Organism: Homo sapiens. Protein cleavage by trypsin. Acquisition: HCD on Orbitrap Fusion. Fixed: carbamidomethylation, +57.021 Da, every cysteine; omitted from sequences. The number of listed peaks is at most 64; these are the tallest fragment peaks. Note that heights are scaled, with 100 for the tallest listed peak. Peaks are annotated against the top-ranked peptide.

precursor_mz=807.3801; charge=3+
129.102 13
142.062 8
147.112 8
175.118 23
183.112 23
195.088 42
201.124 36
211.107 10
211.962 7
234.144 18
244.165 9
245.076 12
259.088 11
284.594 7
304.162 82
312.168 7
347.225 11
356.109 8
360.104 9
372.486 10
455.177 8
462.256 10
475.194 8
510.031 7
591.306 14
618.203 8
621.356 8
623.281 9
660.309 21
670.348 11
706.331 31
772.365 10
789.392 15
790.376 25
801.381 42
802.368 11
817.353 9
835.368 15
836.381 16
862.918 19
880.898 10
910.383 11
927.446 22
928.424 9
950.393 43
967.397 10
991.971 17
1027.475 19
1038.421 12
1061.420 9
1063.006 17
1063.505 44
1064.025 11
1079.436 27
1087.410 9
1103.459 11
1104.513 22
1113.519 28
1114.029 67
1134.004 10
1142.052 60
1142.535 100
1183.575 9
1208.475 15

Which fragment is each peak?
175.118: y(1) | 660.309: y(6) | 1183.575: y(11) | 670.348: y(12) 2+ | 862.918: y(16) 2+ | 927.446: y(17) 2+ | 991.971: y(18) 2+ | 1027.475: y(19) 2+ | 1063.006: y(20) 2+ | 1113.519: y(21) 2+ | 1142.052: y(22) 2+ | 195.088: b(2) | 880.898: b(17) 2+ | 312.168: y(3)-NH3 | 790.376: y(14)-NH3 2+ | 1104.513: y(21)-H2O 2+ | 801.381: prec-H2O 3+ | 1114.029: y(21) 2+ isotope

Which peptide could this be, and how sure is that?
HGTAAEEGAQERPLPTDEMAPGR [high, 99%]

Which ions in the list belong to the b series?
b2 and b17.